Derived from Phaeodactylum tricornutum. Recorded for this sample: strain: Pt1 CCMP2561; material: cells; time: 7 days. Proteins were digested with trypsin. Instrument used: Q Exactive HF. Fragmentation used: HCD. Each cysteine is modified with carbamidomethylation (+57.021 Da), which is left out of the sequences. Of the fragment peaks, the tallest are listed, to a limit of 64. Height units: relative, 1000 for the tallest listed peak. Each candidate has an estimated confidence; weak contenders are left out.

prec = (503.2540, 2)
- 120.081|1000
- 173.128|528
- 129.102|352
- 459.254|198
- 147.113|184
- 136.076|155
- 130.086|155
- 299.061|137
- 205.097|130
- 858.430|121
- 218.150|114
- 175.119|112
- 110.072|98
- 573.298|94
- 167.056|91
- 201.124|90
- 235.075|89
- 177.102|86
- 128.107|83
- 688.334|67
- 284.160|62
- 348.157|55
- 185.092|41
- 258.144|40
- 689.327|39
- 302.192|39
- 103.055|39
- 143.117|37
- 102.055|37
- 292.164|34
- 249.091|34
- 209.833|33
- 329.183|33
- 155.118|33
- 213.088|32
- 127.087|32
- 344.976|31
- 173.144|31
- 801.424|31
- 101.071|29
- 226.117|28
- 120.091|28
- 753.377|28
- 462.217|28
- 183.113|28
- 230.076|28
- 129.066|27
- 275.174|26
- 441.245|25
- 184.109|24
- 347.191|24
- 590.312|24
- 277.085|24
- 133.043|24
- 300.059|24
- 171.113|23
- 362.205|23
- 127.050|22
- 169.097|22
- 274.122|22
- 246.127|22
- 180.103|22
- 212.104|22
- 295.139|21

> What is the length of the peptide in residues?
9 residues in total.

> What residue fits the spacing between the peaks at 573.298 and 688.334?
The distance between the peaks is 115.036, which fits the residue mass of aspartate (D), 115.027.

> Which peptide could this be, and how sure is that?
FGLDNPSQK
Confidence: confident, 99%

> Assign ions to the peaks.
{"Imm-F": 120.08, "y1-H2O": 129.10, "y4": 459.25, "y1": 147.11, "y1-NH3": 130.09, "b2": 205.10, "y8": 858.43, "y5": 573.30, "a2": 177.10, "y6": 688.33, "internal PS": 185.09, "y2-NH3": 258.14, "internal GL-CO": 143.12, "y7": 801.42, "Imm-Q": 101.07, "internal DN": 230.08, "y2": 275.17, "y4-H2O": 441.25, "internal NP-CO": 184.11, "internal GL": 171.11, "y3": 362.21, "internal NP": 212.10}

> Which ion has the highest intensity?
At m/z 120.081: Imm-F, corresponding to the immonium ion of phenylalanine.